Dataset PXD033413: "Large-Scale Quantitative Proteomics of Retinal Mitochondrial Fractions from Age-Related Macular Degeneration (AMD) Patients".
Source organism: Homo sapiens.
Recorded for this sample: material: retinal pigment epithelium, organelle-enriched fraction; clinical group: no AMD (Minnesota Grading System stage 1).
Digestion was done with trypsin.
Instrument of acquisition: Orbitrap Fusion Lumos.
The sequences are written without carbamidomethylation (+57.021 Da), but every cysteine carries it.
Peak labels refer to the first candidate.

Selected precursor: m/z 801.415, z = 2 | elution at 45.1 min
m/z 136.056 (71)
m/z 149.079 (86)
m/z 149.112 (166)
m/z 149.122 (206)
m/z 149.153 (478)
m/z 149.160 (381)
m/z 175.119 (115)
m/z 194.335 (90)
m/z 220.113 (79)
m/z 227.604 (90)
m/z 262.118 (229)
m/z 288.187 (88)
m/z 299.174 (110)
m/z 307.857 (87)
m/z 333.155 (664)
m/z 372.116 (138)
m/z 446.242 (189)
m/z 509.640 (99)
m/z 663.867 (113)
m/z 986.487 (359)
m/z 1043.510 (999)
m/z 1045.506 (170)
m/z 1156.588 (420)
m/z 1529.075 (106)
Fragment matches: 175.119 = y(1), 262.118 = b(2), 333.155 = b(3), 446.242 = b(4), 986.487 = y(8), 1043.510 = y(9), 1156.588 = y(10)
ID: FNALIGPEAEQEKR
Probability: 90%
Modified residues: none; Formula: C70H112N20O23; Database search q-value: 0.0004; Taxon: Homo sapiens